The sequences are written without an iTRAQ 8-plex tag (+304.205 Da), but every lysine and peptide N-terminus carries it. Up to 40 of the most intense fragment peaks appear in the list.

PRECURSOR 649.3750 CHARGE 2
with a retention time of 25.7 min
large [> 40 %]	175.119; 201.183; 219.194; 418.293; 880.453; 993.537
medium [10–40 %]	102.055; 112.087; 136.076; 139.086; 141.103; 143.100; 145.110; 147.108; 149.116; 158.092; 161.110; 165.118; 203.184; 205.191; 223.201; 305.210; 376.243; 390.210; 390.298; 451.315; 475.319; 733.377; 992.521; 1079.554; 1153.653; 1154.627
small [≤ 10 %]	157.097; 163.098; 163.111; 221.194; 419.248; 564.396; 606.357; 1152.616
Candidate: IFTIENTR - 0.98
Molecular formula: C51[13C]7H96N15[15N]O17 | Bond coverage: 4 of 7 | Stretches of unproven order: T3-E5, N6-T7
Peak labels: 175.119: y1 | 880.453: y7 | 418.293: b1 | 305.210: tag ion | 158.092: y1-NH3 | 390.210: y3 | 390.298: a1 | 733.377: y6 | 112.087: imm R-NH3 | 102.055: imm E

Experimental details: Species sampled: Acanthochromis polyacanthus. Proteins were cut into peptides with trypsin. Instrument used: Q Exactive HF.